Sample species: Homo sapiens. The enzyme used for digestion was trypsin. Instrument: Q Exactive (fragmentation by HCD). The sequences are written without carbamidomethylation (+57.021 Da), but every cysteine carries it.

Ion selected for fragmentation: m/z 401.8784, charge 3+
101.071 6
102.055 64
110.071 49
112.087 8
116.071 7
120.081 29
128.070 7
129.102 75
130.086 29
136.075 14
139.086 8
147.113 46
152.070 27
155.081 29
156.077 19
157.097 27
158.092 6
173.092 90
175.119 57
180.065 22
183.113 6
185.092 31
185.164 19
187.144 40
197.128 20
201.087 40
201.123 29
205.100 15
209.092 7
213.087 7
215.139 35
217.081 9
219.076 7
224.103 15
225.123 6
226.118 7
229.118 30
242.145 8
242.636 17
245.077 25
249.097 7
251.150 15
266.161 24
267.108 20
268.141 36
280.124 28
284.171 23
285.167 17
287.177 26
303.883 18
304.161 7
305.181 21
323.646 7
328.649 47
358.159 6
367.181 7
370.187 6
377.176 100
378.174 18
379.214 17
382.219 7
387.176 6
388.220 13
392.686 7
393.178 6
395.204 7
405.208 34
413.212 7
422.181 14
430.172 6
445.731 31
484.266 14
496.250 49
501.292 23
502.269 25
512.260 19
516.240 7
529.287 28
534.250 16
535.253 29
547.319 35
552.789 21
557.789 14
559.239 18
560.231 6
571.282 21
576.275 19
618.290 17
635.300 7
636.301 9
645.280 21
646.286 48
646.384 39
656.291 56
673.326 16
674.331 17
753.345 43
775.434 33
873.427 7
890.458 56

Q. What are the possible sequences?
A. AELDEVNKSAK (99%)

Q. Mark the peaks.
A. 173.092 (a2), 129.102 (y1-H2O), 102.055 (E immonium), 890.458 (y8), 147.113 (y1), 753.345 (b7-H2O), 201.087 (b2), 646.384 (y6), 547.319 (y5), 775.434 (y7), 445.731 (y8++), 201.123 (y2-NH3), 130.086 (y1-NH3), 502.269 (y9++), 305.181 (y3), 379.214 (y7-H2O++), 557.789 (y10-H2O++), 388.220 (y7++), 873.427 (y8-NH3), 358.159 (internal-ELD)

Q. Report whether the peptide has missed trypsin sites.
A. No cut occurred after K8, so the count is 1.

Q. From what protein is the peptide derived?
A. Lamin-B2 (LMNB2, Q03252), residues 126 to 136.

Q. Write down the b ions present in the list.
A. b2.